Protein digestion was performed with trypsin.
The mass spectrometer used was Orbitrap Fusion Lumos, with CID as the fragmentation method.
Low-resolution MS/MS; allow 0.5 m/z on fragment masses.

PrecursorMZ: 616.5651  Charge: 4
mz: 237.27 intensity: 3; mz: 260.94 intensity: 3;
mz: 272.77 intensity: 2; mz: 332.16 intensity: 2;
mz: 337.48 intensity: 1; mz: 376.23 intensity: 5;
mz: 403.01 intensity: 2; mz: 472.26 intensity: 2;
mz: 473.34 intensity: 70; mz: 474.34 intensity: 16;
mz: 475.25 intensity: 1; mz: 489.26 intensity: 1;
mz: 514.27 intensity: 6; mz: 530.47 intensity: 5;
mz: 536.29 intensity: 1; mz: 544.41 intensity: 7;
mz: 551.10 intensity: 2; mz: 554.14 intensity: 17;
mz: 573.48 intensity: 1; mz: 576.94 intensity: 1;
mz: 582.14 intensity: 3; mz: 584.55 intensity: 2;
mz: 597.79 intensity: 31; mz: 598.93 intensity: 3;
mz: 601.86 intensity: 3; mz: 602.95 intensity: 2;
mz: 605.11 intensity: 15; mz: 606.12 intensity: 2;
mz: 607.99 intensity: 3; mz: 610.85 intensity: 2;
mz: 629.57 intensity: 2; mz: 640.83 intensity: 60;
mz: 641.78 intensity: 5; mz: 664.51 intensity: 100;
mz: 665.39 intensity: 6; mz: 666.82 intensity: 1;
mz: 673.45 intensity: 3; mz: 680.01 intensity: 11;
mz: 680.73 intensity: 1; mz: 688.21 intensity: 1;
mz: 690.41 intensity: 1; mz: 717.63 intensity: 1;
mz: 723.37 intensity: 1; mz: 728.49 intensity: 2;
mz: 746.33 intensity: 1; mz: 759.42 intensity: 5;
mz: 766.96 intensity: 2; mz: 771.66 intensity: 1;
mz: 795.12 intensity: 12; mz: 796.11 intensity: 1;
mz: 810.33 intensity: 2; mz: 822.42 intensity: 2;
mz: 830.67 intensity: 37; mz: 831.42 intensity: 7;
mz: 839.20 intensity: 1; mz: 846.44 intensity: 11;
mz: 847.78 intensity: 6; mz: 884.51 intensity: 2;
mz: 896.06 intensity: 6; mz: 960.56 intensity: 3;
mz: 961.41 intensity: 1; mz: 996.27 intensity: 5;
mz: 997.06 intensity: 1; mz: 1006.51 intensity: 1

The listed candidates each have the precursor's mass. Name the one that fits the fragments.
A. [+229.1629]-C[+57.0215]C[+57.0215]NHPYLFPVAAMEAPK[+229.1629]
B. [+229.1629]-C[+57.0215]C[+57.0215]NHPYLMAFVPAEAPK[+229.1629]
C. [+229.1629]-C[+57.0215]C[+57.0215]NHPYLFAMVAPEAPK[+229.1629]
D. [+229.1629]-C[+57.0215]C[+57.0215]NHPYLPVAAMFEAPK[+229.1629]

Answer: A
The matched b and y ions number 15 for A, 11 for B, 13 for C and 12 for D.

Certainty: confident
What each peak is: 237.27 [y2^2+] | 376.23 [y1] | 473.34 [y2] | 474.34 [y2 M+1] | 544.41 [y3] | 664.51 [b3] | 665.39 [b3 M+1] | 673.45 [y4] | 759.42 [b10^2+] | 795.12 [b11^2+] | 830.67 [b12^2+] | 896.06 [b13^2+] | 960.56 [b14^2+] | 996.27 [b15^2+]